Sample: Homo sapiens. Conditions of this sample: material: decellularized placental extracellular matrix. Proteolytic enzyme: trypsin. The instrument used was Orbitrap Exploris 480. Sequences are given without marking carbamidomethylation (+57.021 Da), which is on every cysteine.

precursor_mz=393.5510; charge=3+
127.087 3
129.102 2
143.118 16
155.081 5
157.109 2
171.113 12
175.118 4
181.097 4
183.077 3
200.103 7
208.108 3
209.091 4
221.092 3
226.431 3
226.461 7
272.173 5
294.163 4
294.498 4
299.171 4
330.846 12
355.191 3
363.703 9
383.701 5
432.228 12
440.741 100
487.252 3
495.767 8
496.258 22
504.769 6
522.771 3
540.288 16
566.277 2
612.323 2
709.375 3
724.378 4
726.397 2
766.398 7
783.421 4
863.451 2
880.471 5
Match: VAQPGPSNRPR
Est. probability: 0.99
Elemental formula: C49H83N19O15 | Error: -0.4 ppm | Intensity explained: 84% | Backbone bonds with an ion: 7 of 10 | Protein match: Basement membrane-specific heparan sulfate proteoglycan core protein (HSPG2, P98160) | Taxon: Homo sapiens | Measured neutral mass: 1177.631 Da | Cleavage: one end was not made by the enzyme
Fragment assignments:
ion	m/z
internal-PG-CO	127.087
a2	143.118
internal-PG	155.081
y1-H2O	157.109
b2	171.113
y1	175.118
internal-AQ	200.103
y2	272.173
y8+++	294.163
y8+++ isotope	294.498
b3	299.171
y6-NH3++	355.191
y6++	363.703
y7-NH3++	383.701
y8-NH3++	432.228
y8++	440.741
y9-H2O++	495.767
y9-NH3++	496.258
y9++	504.769
y10++	540.288
y5-NH3	612.323
y6-NH3	709.375
y6	726.397
y7-NH3	766.398
y7	783.421
y8-NH3	863.451
y8	880.471